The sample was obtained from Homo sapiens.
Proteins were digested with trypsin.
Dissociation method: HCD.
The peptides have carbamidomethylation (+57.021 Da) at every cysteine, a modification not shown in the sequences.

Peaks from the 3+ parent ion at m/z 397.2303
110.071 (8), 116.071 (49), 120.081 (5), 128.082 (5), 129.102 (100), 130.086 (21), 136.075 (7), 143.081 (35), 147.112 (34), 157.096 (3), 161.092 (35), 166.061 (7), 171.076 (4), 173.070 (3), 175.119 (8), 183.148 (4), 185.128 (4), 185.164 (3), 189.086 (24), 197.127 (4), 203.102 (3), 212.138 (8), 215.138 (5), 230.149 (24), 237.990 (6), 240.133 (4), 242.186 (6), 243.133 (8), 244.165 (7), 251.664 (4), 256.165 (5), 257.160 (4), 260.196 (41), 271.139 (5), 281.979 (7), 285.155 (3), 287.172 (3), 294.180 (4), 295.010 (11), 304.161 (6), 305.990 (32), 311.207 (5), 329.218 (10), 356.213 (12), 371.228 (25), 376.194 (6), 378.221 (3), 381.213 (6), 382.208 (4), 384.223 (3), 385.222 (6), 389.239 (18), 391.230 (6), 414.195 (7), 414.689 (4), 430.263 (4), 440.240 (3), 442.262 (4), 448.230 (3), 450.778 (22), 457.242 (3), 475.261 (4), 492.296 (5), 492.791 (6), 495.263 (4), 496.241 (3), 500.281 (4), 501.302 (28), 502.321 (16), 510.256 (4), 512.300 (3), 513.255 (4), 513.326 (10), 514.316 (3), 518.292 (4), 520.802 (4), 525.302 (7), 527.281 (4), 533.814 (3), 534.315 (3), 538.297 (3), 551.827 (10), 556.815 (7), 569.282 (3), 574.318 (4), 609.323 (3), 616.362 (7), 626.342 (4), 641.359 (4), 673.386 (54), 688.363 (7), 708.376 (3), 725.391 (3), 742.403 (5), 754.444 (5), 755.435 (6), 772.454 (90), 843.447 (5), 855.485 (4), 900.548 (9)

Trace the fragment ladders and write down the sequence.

Precursor record: m/z 397.2303 | charge 3+ | neutral mass 1188.669 Da.

With water plus a proton (19.018) as the starting point, the y ladder from the C-terminus reads:
y1 147.112: +128.094 = K
y2 260.196: +113.084 = L/I
y3 389.239: +129.043 = E
y4 502.321: +113.082 = L/I
y5 616.362: +114.041 = N
y6 673.386: +57.024 = G
y7 772.454: +99.068 = V
y8 900.548: +128.094 = K
Step from the last y ion to MH+: 289.13 = residues not identified by this step

Reading from the N-terminal end, the b series starts at a proton (1.007):
b2 189.086: +188.079 = possibly G + M, or S + T
b ion 574.318: +385.232 = residues not identified by this step
b ion 688.363: +114.045 = N

b 189.086 plus y 900.548 differs from the neutral mass plus two protons by 101.05 = T

These singly charged ions give only part of the sequence: (188.079 Da)TKVGNLELK. Leu and Ile weigh the same, so both are written L.

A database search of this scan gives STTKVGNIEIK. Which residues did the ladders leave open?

188.079: ST, 188.080 by calculation
Total: 1188.671 Da calculated, 1188.669 Da from the precursor.

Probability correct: 99%
Peak assignments:
y1: 147.112
y2: 260.196
y3: 389.239
y4: 502.321
y4++: 251.664
y5: 616.362
y6: 673.386
y7: 772.454
y8: 900.548
y8++: 450.778
y9++: 501.302
y10++: 551.827
b2: 189.086
b6: 574.318
b7: 688.363
y1-H2O: 129.102
y1-NH3: 130.086
y2-H2O: 242.186
y3-H2O: 371.228
y7-H2O: 754.444
y7-NH3: 755.435
y7-NH3++: 378.221
y8-NH3++: 442.262
y9-H2O++: 492.296
y9-NH3++: 492.791
b2-H2O: 171.076
a2: 161.092
prec-H2O+++: 391.230
int. VG: 157.096
int. TT: 203.102
int. TK-H2O: 212.138
int. IE-CO: 215.138
int. TK: 230.149
int. IE: 243.133
int. VGN: 271.139
int. GNI: 285.155
int. TKV-H2O: 311.207
int. TKV: 329.218
int. VGNI: 384.223
int. GNIE: 414.195
int. TTKV: 430.263